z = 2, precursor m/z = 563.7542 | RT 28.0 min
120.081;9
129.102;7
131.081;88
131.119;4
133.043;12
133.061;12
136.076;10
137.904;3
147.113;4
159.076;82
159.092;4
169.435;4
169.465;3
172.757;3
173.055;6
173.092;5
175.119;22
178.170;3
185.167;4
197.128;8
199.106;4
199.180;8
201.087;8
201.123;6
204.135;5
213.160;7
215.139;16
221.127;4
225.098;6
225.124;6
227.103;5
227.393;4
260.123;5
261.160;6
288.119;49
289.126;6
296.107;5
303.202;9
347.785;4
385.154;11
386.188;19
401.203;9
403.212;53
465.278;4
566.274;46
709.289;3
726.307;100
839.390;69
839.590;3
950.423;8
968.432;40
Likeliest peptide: SAELC[+57.0215]YPMR (very strong, 99%)
Modified residues: carbamidomethylation on C5
Monoisotopic mass: 1125.4947 Da
Error: -0.8 ppm
Bonds covered: 6 of 8
Protein's organism: Escherichia coli
Neutral mass: 1125.494 Da
Termini: one end was not made by the enzyme
Order not fixed by the main ion series: S1-A2, P7-M8
Matched peaks:
175.119  y1
403.212  y3
566.274  y4
726.307  y5
839.390  y6
968.432  y7
159.076  b2
288.119  b3
401.203  b4
386.188  y3-NH3
950.423  y7-H2O
131.081  a2
260.123  a3
173.092  int(AE-CO)
201.087  int(AE)
133.043  immonium C(cam)
136.076  immonium Y

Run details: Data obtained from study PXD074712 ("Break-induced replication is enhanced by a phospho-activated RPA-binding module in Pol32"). Species in the dataset: Escherichia coli and Saccharomyces cerevisiae. Sample details: material: recombinant Trx-Pol32 RBM (aa 248-264) fusion protein expressed in E. coli; treatment: in vitro kinase reaction with TAP-tagged Cka2. The peptides come from proteins digested with trypsin. Instrument used: Orbitrap Exploris 480. Fragmentation used: HCD.